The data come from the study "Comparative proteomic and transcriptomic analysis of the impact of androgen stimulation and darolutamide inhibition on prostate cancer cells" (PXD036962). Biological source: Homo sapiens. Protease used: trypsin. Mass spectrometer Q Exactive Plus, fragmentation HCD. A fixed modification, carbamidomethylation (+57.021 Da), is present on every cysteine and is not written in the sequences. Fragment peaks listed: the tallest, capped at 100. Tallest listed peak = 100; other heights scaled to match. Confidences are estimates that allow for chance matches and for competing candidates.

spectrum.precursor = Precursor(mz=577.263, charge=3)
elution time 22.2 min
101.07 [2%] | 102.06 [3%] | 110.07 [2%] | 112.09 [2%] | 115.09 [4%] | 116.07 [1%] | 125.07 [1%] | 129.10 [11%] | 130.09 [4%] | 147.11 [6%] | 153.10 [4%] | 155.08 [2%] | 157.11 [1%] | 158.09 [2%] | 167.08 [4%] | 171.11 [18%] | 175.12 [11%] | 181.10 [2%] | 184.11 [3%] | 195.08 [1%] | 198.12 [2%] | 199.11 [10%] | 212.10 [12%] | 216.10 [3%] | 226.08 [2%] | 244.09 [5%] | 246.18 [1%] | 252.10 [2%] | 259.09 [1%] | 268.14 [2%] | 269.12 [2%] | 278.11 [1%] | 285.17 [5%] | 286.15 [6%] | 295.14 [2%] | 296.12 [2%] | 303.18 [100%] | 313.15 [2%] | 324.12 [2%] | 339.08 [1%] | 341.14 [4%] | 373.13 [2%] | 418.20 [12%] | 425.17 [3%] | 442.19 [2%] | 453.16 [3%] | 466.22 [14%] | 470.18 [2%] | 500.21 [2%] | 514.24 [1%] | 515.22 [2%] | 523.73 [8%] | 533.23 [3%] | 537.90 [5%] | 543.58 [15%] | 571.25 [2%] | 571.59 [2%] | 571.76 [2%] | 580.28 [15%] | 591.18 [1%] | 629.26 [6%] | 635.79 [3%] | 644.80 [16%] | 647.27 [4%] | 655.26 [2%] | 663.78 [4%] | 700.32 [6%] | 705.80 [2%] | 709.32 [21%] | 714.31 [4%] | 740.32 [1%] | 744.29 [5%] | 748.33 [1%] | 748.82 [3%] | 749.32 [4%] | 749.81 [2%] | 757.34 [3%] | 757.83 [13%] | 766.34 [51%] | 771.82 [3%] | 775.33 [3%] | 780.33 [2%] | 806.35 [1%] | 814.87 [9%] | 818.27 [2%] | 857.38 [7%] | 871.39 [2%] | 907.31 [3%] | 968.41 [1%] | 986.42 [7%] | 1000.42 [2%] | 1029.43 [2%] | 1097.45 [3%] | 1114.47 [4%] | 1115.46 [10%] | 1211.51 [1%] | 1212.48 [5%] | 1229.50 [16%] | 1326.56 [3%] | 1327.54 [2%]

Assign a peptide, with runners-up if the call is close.
TPNEEIDRQNDDQR
Confidence in the match: 0.99

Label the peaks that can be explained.
  101.07 Q immonium
  102.06 E immonium
  112.09 R-NH3 immonium
  157.11 y1-H2O+
  158.09 y1-NH3+
  171.11 a2+
  175.12 y1+
  181.10 b2-H2O+
  184.11 int(PN-CO)
  199.11 b2+
  212.10 int(PN)
  216.10 int(NE-CO)
  226.08 int(NE-H2O)
  244.09 int(NE)
  259.09 int(EE)
  285.17 y2-H2O+
  286.15 y2-NH3+
  295.14 b3-H2O+
  296.12 b3-NH3+
  303.18 y2+
  313.15 b3+
  341.14 int(PNE)
  373.13 int(NEE)
  418.20 y3+
  425.17 b4-NH3+
  442.19 b4+
  466.22 y7++
  470.18 int(PNEE)
  514.24 int(DRQN)
  515.22 y4-H2O+
  523.73 y8++
  533.23 y4+
  543.58 y13+++
  571.59 p-NH3+++
  571.76 y9-NH3++
  580.28 y9++
  629.26 y5-H2O+
  635.79 y10-H2O++
  644.80 y10++
  647.27 y5+
  700.32 y11-H2O++
  705.80 b12-NH3++
  709.32 y11++
  714.31 b12++
  757.34 y12-H2O++
  757.83 y12-NH3++
  766.34 y12++
  775.33 y6+
  806.35 y13-NH3++
  814.87 y13++
  1029.43 y8-NH3+